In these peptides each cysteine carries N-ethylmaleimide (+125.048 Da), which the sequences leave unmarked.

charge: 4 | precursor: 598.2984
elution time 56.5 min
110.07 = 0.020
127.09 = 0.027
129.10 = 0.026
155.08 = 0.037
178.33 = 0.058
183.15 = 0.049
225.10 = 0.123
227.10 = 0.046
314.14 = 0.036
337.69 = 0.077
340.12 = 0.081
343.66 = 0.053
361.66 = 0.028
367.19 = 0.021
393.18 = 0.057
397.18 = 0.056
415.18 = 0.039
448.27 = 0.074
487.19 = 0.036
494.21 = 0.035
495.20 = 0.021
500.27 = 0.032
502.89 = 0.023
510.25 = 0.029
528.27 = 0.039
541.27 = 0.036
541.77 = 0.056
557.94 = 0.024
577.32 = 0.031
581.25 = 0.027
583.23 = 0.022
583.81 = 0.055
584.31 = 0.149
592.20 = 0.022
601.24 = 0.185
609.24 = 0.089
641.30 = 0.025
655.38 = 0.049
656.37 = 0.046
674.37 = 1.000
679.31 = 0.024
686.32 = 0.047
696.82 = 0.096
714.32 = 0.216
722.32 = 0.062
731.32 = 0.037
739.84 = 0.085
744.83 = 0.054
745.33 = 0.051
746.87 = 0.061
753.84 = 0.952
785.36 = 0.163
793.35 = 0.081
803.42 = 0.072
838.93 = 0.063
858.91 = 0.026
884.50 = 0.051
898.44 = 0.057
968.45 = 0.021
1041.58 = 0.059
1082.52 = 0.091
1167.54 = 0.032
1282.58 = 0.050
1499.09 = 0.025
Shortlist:
#1 SHDFGGIAIDNHQNPLPESTLK | very strong, 99%
Theoretical neutral mass: 2389.1662 Da | Precursor error: -0.7 ppm | Explained intensity: 73% | Backbone bonds with an ion: 12 of 21 | Observed mass: 2389.164 Da | Cleavage: one end was not made by the enzyme | Residues whose order the peaks leave open: S1-H2, D10-Q13, P15-L16, S19-K22
Interpreted peaks: 448.27 y4; 577.32 y5 +E; 674.37 y6 +P; 337.69 y6 2+; 884.50 y8 +PL; 746.87 y13 2+; 803.42 y14 2+ +I; 838.93 y15 2+ +A; 225.10 b2 +SH; 340.12 b3 +D; 487.19 b4 +F; 601.24 b6 +GG; 714.32 b7 +I; 785.36 b8 +A; 393.18 b8 2+; 898.44 b9 +I; 696.82 b13 2+; 753.84 b14 2+ +N; 502.89 b14 3+; 858.91 b16 2+ +PL; 129.10 y1-H2O; 656.37 y6-H2O; 583.23 b6-H2O; 744.83 b14-H2O 2+; 745.33 b14-NH3 2+; 793.35 b15-H2O 2+; 227.10 int. PE; 314.14 int. PES; 415.18 int. PEST; 494.21 int. NHQN; 528.27 int. PESTL; 110.07 Imm-H

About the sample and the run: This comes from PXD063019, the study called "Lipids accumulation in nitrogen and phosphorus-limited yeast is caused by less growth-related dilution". Organisms in this study: Yarrowia lipolytica and Rhodotorula toruloides. Sample details: strain: IFO0880; material: cells; method: label-free data-dependent acquisition, Orbitrap Fusion Lumos. Enzyme used for proteolysis: trypsin. Fragmentation mode: HCD.